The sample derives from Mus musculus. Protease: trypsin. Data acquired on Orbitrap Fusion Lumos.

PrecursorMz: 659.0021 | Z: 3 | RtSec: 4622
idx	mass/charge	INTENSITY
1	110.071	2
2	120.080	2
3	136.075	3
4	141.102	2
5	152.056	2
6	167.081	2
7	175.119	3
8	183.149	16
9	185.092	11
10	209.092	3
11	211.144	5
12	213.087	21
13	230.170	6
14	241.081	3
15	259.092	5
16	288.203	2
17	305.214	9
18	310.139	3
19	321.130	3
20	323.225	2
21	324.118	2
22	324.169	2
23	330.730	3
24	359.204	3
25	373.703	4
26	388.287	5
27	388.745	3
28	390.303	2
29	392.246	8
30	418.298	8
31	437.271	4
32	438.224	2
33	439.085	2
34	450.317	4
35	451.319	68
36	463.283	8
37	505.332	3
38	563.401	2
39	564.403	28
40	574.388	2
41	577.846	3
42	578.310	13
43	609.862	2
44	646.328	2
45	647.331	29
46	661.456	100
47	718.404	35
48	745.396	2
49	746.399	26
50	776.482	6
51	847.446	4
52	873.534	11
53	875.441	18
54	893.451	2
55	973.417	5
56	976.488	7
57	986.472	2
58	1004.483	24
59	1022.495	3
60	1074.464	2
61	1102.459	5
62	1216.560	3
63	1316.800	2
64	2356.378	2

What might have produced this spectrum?
[+304.2071]-SADS[+79.9663]VEEPDPLK[+304.2071]
How sure: confident

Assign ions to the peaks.
661.456 [y3], 451.319 [y1], 647.331 [b4-H3PO4], 564.403 [y2], 746.399 [b5-H3PO4], 1004.483 [b7-H3PO4], 213.087 [int. PD], 875.441 [b6-H3PO4], 183.149 [int. PL-CO], 578.310 [b3], 873.534 [y5], 185.092 [int. PD-CO], 305.214 [whole tag], 392.246 [b1], 463.283 [b2], 776.482 [y4], 211.144 [int. PL], 973.417 [b6], 259.092 [int. EE], 1102.459 [b7], 437.271 [y5++], 241.081 [int. EE-H2O], 1216.560 [b9-H3PO4], 310.139 [int. PDP], 388.745 [y4++], 1074.464 [a7]

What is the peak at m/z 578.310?
The peak at m/z 578.310 belongs to b3, i.e. the first 3 residues (SAD), charge 1+.

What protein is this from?
Junctional cadherin 5-associated protein (Jcad, Q5DTX6), residues 1245 to 1256.

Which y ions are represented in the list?
y1, y2, y3, y4 and y5.